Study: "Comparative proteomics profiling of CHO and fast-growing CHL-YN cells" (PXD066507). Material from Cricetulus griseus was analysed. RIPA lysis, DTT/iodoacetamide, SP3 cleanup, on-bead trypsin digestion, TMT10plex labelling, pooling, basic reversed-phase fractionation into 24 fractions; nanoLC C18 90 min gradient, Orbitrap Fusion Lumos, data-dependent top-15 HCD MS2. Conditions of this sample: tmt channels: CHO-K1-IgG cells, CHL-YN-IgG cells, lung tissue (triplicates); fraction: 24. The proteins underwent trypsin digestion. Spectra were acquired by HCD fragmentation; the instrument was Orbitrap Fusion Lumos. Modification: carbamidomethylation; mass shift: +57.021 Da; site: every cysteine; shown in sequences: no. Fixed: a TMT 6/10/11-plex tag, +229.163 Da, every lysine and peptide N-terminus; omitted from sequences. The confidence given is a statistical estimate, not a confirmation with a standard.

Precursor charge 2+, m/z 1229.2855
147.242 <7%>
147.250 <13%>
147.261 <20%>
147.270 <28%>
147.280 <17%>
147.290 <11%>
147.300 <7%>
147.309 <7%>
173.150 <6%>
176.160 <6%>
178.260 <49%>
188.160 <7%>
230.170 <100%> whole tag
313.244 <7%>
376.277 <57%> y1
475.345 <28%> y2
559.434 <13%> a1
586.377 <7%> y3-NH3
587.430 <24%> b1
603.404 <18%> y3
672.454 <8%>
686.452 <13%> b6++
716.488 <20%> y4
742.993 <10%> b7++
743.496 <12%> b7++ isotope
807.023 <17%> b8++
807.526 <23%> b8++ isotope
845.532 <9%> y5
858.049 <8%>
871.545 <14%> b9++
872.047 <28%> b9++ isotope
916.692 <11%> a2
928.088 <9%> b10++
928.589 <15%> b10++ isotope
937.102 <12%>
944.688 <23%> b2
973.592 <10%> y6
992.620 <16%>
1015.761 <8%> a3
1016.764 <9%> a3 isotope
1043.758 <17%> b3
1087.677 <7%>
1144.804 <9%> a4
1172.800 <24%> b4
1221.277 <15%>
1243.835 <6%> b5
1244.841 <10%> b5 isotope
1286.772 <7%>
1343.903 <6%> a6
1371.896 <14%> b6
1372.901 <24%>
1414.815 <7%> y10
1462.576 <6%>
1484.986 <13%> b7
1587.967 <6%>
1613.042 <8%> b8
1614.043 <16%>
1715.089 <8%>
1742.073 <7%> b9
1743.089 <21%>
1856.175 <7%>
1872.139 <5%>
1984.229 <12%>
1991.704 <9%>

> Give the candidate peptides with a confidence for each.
{"KKVEAQLQELQVK": 0.99}

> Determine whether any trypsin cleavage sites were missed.
The enzyme failed to cut after K1 and K2, giving a count of 2.

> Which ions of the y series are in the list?
y1, y2, y3, y4, y5, y6 and y10.